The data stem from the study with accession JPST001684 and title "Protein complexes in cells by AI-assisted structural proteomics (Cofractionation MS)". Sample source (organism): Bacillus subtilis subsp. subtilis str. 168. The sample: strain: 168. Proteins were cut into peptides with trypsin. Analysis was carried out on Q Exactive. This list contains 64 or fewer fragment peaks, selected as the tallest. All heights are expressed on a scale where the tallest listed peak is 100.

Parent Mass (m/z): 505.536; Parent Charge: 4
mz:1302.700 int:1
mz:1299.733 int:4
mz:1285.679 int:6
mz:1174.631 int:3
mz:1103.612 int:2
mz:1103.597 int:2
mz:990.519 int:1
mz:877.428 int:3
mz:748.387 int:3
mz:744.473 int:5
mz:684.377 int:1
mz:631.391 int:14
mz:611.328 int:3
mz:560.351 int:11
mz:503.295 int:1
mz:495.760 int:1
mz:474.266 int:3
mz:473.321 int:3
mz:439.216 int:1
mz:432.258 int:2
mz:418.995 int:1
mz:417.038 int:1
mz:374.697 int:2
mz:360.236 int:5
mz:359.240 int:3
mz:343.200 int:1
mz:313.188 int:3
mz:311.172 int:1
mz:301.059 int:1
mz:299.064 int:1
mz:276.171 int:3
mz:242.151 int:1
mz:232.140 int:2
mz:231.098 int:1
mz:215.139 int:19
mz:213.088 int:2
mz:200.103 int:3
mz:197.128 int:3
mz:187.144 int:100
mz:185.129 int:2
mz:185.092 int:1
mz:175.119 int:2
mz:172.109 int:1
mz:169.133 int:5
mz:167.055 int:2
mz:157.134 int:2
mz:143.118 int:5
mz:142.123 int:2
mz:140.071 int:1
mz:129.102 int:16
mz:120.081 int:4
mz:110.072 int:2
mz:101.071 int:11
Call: TLETFKPVNSGTLASLGRK
Certainty: very high, 99%
PTMs: none
Molecular formula: C89H151N25O28
Theoretical neutral mass: 2018.1160 Da
Explained intensity: 71%
Cleavages seen: 8 of 18
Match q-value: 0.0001
Taxon: Bacillus subtilis
Peak labels: {"imm F": 120.081, "y1-H2O": 129.102, "int LA-CO": 157.134, "y3-NH3++": 172.109, "int LA": 185.129, "a2": 187.144, "b2-H2O": 197.128, "int ET-H2O": 213.088, "b2": 215.139, "int ET": 231.098, "int FK": 276.171, "int PVN": 311.172, "int GTLA": 343.200, "y3": 360.236, "y4": 473.321, "y5": 560.351, "y6": 631.391, "y7": 744.473, "y11": 1103.612, "y13": 1299.733}